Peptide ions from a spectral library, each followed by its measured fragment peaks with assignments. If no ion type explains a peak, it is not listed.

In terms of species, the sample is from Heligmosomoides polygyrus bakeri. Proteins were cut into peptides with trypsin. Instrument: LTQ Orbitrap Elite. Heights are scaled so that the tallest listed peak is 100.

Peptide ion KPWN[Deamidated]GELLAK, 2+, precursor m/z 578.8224
#1 147.112 <44.8> = y(1)
#2 218.150 <50.1> = y(2)
#3 226.153 <31.6> = b(2)
#4 284.139 <13.8> = PW internal
#5 394.223 <6.6> = b(3)-H2O
#6 412.234 <15.6> = b(3)
#7 444.318 <9.6> = y(4)
#8 514.775 <99.0> = y(9)++
#9 569.816 <100.0> = prec-H2O++
#10 630.383 <26.8> = y(6)
#11 713.329 <11.4> = b(6)
#12 745.411 <41.0> = y(7)
#13 826.411 <26.3> = b(7)
#14 931.490 <41.2> = y(8)
#15 939.495 <25.6> = b(8)
#16 1010.532 <23.8> = b(9)
#17 1028.543 <57.7> = y(9)
Match probability: 0.99

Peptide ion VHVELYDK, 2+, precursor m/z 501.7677
#1 102.055 <2.4> = immonium E
#2 110.071 <27.1> = immonium H
#3 130.086 <10.4> = y(1)-NH3
#4 136.076 <36.3> = immonium Y
#5 147.111 <25.4> = y(1)
#6 201.122 <15.1> = VE-CO internal
#7 209.140 <23.7> = a(2)
#8 229.118 <12.6> = VE internal
#9 237.134 <67.5> = b(2)
#10 262.140 <16.2> = y(2)
#11 279.098 <3.2> = YD internal
#12 452.232 <100.0> = y(7)++
#13 538.284 <13.0> = y(4)
#14 667.331 <16.6> = y(5)
#15 766.398 <58.9> = y(6)
Match probability: 0.99

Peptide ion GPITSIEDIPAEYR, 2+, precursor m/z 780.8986
#1 127.086 <29.7> = a(2)
#2 155.081 <75.1> = b(2)
#3 171.077 <1.5> = TS-H2O internal
#4 175.119 <5.0> = y(1)
#5 189.087 <2.1> = TS internal
#6 201.123 <1.1> = SI internal
#7 215.139 <3.4> = IT internal
#8 240.171 <24.9> = a(3)
#9 243.134 <1.2> = IE internal
#10 250.155 <5.8> = b(3)-H2O
#11 268.165 <31.5> = b(3)
#12 284.163 <6.4> = ITS-H2O internal
#13 294.181 <7.8> = PIT-H2O internal
#14 302.171 <2.0> = ITS internal
#15 312.190 <7.6> = PIT internal
#16 338.182 <19.9> = y(2)
#17 341.216 <13.5> = a(4)
#18 351.203 <14.3> = b(4)-H2O
#19 358.163 <1.7> = IED internal
#20 369.213 <32.9> = b(4)
#21 399.224 <1.5> = PITS internal
#22 428.251 <5.0> = a(5)
#23 431.215 <1.9> = TSIE internal
#24 438.235 <18.7> = b(5)-H2O
#25 445.192 <1.4> = SIED internal
#26 456.246 <12.1> = b(5)
#27 467.229 <2.8> = y(3)
#28 538.264 <3.5> = y(4)
#29 541.333 <9.1> = a(6)
#30 551.320 <10.1> = b(6)-H2O
#31 569.331 <6.8> = b(6)
#32 618.290 <5.9> = y(5)-NH3
#33 635.315 <86.0> = y(5)
#34 647.318 <1.3> = y(11)++
#35 670.375 <1.3> = a(7)
#36 680.362 <3.5> = b(7)-H2O
#37 698.373 <4.2> = b(7)
#38 748.399 <40.6> = y(6)
#39 752.388 <4.5> = y(13)++
#40 771.895 <9.2> = prec-H2O++
#41 795.387 <3.0> = b(8)-H2O
#42 813.400 <8.6> = b(8)
#43 863.426 <40.4> = y(7)
#44 898.488 <2.2> = a(9)
#45 908.473 <4.0> = b(9)-H2O
#46 926.484 <5.2> = b(9)
#47 974.457 <4.6> = y(8)-H2O
#48 992.468 <100.0> = y(8)
#49 1105.552 <52.3> = y(9)
#50 1174.574 <3.7> = y(10)-H2O
#51 1192.583 <78.8> = y(10)
#52 1275.625 <4.6> = y(11)-H2O
#53 1293.632 <87.1> = y(11)
#54 1406.717 <12.4> = y(12)
Match probability: 0.99